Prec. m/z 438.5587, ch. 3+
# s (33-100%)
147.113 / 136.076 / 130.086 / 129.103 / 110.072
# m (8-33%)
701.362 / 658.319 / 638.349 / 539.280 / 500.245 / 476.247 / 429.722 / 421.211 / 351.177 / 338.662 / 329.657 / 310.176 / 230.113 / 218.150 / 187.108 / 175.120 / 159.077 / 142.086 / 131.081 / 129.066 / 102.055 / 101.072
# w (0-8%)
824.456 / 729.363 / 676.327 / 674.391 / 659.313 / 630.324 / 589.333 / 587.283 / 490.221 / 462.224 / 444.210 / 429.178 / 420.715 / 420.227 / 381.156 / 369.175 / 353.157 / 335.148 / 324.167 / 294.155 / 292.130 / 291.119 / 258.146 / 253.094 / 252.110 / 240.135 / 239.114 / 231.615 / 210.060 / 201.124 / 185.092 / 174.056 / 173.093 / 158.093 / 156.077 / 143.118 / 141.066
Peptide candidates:
- HTNHK(+58.01)VTQYK, probability 75%
- another sequence or form, probability 25%
Measured neutral mass: 1312.654 Da
Assigned peaks: 101.072 = Imm-Q, 110.072 = Imm-H, 129.103 = y1-H2O, 130.086 = y1-NH3, 136.076 = Imm-Y, 147.113 = y1, 201.124 = int VT, 230.113 = int TQ, 239.114 = b2, 252.110 = int NH, 292.130 = int QY, 310.176 = y2, 324.167 = int HK(+58.01), 329.657 = b5-H2O²⁺, 335.148 = b3-H2O, 338.662 = b5²⁺, 353.157 = b3, 420.227 = y3-H2O, 421.211 = y3-NH3, 462.224 = a4, 490.221 = b4, 539.280 = y4, 638.349 = y5, 824.456 = y6

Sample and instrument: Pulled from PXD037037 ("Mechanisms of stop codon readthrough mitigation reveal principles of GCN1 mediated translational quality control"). The study covers Caenorhabditis elegans and Homo sapiens. Proteins were digested with trypsin. Acquisition details: instrument Q Exactive HF, fragmentation HCD.